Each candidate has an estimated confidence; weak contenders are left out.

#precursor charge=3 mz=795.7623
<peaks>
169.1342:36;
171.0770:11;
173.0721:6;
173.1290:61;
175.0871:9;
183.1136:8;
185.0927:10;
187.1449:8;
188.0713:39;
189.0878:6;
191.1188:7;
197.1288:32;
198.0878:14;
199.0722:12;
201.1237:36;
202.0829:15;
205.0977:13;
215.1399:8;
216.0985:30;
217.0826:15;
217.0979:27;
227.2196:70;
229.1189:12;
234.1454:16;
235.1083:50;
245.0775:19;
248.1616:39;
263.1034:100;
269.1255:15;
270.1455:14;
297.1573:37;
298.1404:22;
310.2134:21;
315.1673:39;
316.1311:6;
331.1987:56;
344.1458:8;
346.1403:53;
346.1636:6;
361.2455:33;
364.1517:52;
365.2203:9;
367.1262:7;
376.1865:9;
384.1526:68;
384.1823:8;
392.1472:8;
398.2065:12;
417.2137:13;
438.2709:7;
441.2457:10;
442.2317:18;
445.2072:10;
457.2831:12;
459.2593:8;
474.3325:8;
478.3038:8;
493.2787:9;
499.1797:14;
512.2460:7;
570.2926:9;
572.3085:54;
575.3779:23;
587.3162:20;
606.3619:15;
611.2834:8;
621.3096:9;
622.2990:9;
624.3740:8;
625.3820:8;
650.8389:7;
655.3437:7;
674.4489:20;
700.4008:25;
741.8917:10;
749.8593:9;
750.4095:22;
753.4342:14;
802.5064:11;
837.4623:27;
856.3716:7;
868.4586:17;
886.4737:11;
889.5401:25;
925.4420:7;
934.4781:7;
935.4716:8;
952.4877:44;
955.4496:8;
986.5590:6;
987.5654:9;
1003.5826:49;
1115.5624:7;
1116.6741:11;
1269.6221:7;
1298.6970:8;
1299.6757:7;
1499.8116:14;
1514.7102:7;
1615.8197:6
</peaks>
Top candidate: QSVPVLFDPGNDINSQVTIITK
Est. probability: 99%
Alternatives: -
Calculated mass: 2384.2587 Da | Intensity explained: 36% | Cleavages seen: 13 of 21 | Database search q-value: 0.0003 | Neutral mass: 2384.265 Da
Fragment annotation: 384.1526 internal DPGN, 572.3085 internal PVLFD, 1003.5826 y9, 248.1616 y2, 315.1673 b3, 297.1573 b3-H2O, 361.2455 y3, 216.0985 b2, 889.5401 y8, 575.3779 y5, 298.1404 b3-NH3, 750.4095 y14²⁺, 310.2134 internal PVL, 674.4489 y6, 868.4586 b8-H2O, 606.3619 b6-H2O, 269.1255 internal PGN, 1499.8116 y14, 198.0878 b2-H2O, 753.4342 b7-H2O, 199.0722 b2-NH3, 457.2831 internal PVLF, 1116.6741 y10, 802.5064 y7, 886.4737 b8, 741.8917 y14-NH3²⁺, 493.2787 b5-H2O, 376.1865 internal LFD, 624.3740 b6, 474.3325 y4, 611.2834 internal PGNDIN, 1269.6221 b12, 986.5590 y9-NH3

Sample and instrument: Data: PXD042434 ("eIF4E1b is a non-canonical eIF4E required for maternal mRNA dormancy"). Source species: Danio rerio. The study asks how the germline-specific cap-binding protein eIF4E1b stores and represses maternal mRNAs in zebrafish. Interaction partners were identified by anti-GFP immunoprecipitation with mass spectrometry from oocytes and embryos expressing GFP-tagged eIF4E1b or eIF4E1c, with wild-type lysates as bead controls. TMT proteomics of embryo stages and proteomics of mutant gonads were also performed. Anti-GFP agarose immunoprecipitation from oocyte or embryo lysates, on-bead tryptic digestion; nanoLC (PepMap C18, 120 min gradient) on Orbitrap Exploris 480 or Orbitrap Eclipse with FAIMS, data-dependent acquisition. The proteins had been digested by trypsin. Dissociation method: HCD.